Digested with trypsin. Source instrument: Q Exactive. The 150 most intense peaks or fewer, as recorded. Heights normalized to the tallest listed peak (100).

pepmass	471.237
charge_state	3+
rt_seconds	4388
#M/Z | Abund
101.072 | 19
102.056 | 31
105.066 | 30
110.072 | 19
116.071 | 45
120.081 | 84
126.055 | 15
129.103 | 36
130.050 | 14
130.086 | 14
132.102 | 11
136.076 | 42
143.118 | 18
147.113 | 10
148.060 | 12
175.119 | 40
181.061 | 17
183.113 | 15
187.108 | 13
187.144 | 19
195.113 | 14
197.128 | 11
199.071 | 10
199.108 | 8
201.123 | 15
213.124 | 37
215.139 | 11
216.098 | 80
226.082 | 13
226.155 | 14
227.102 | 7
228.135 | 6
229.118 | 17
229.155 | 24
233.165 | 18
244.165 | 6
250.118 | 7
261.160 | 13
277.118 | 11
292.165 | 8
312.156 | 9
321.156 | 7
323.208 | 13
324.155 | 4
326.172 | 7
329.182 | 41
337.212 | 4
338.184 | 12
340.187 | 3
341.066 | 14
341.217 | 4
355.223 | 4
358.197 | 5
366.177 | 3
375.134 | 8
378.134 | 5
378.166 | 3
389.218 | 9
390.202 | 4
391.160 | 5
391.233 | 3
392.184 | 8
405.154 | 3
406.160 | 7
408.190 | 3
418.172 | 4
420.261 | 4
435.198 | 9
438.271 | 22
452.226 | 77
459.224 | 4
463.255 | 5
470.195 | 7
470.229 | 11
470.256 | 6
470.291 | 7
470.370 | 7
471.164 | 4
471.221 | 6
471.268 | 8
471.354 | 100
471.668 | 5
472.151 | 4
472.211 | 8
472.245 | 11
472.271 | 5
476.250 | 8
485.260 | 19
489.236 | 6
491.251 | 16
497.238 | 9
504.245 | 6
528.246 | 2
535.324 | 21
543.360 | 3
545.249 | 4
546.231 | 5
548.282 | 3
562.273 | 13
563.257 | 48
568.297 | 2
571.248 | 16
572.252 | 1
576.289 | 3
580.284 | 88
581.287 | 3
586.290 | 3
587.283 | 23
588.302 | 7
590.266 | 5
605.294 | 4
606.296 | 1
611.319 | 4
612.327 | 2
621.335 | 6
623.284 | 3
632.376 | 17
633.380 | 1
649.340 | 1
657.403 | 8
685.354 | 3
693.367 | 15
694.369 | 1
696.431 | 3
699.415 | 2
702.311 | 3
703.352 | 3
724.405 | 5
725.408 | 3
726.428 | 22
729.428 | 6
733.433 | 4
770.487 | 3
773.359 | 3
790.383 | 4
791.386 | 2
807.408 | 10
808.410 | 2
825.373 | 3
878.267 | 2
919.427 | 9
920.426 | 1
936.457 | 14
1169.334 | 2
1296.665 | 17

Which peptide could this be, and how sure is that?
1. SQLFENLQNYR (0.99)

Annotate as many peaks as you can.
y1 (175.12) | y2 (338.18) | y3 (452.23) | y4 (580.28) | y5 (693.37) | y6 (807.41) | y7 (936.46) | b2 (216.10) | b3 (329.18) | b4 (476.25) | b5 (605.29) | y2-NH3 (321.16) | y3-NH3 (435.20) | y4-H2O (562.27) | y4-NH3 (563.26) | y6-NH3 (790.38) | y7-NH3 (919.43) | b2-NH3 (199.07) | b3-NH3 (312.16) | b4-NH3 (459.22) | b5-H2O (587.28) | b6-NH3 (702.31) | NL internal (228.14) | LF-CO internal (233.17) | LF internal (261.16) | FE internal (277.12) | QLF internal (389.22) | LFE internal (390.20) | FEN internal (391.16) | LFEN internal (504.25) | immonium Q (101.07) | immonium E (102.06) | immonium F (120.08) | immonium Y (136.08) | y4 13C (581.29) | b5 13C (606.30) | y5 13C (694.37) | y6-NH3 13C (791.39) | y6 13C (808.41) | y7-NH3 13C (920.43)

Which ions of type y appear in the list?
y1, y2, y3, y4, y5, y6 and y7.

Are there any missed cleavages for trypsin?
Count: 0.